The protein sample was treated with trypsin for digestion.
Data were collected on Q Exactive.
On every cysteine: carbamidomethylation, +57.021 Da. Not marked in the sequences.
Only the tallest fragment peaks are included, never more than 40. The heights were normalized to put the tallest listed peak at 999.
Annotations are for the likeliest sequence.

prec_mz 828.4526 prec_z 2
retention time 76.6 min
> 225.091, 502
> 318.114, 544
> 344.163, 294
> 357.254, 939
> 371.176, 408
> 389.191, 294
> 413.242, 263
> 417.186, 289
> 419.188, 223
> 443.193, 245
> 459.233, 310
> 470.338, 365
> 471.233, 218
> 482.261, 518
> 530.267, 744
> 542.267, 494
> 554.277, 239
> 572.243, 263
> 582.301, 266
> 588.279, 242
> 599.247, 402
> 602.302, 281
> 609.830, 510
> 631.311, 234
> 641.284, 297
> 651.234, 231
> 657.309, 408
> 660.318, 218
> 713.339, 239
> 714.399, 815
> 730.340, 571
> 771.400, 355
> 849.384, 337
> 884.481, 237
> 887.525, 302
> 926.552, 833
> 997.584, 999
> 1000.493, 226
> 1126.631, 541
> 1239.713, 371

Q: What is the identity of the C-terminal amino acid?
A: Lysine [K].

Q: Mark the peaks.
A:
  357.25 y3
  470.34 y4
  714.40 y6
  926.55 y8
  997.58 y9
  1126.63 y10
  1239.71 y11
  318.11 b3
  417.19 b4
  530.27 b5
  730.34 b7
  641.28 b6-H2O

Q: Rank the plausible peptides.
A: ADMVIEAVIEDIPLK [99%]

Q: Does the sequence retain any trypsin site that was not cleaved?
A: None present.

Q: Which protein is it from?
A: Uncharacterized protein (CHLRE_16g695050v5, A0A2K3CS97), residues 390 to 404.

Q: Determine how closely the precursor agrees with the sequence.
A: Against the calculated m/z of 828.4499, the error is +3.3 ppm.